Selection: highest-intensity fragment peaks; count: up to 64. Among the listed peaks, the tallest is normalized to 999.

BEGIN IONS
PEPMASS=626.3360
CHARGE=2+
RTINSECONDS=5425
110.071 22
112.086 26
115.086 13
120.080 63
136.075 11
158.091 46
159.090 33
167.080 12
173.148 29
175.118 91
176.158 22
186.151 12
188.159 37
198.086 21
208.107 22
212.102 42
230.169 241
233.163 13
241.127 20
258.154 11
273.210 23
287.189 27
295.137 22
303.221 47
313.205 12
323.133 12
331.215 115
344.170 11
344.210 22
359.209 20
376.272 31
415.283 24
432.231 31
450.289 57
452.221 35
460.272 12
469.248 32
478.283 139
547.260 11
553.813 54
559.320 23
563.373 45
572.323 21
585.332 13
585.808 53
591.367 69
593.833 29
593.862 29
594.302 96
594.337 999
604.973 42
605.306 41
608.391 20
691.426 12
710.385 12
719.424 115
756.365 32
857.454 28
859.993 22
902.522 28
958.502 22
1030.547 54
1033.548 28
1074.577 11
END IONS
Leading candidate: [+229.1629]-TFIQPNM[+15.9949]R
Estimated probability: 99%
PTMs: a TMT 6/10/11-plex tag on the N-terminus and oxidation on M7
Formula: C52[13C]4H91N14[15N]O15S
Calculated mass: 1250.6644 Da
Precursor error: -5.6 ppm
Explained intensity: 64%
Cleavages seen: 5 of 7
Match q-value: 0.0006
Observed mass: 1250.657 Da
Ion assignments: y1 at 175.118 | b1 at 331.215 | b2 at 478.283 | b3 at 591.367 | b4 at 719.424 | y1-NH3 at 158.091 | y2-CH4SO at 258.154 | y4-CH4SO at 469.248 | y6-CH4SO at 710.385 | y7-CH4SO at 857.454 | b2-H2O at 460.272 | a1 at 303.221 | a2 at 450.289 | a3 at 563.373 | a4 at 691.426 | prec-CH4SO++ at 594.337 | Imm-R-NH3 at 112.086 | Imm-F at 120.080 | tag ion at 230.169

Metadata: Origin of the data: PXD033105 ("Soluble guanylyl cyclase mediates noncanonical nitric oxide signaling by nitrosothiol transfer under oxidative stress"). Species listed for the study: Mus musculus and Rattus norvegicus. Proteins digested with trypsin, TMT 10-plex labelled, pooled, high-pH RP fractionated; biotinylated (formerly S-nitrosated) peptides enriched by avidin affinity; nano-LC C18 on Orbitrap, data-dependent CID MS/MS. Cleaved with trypsin. Instrument | Q Exactive HF.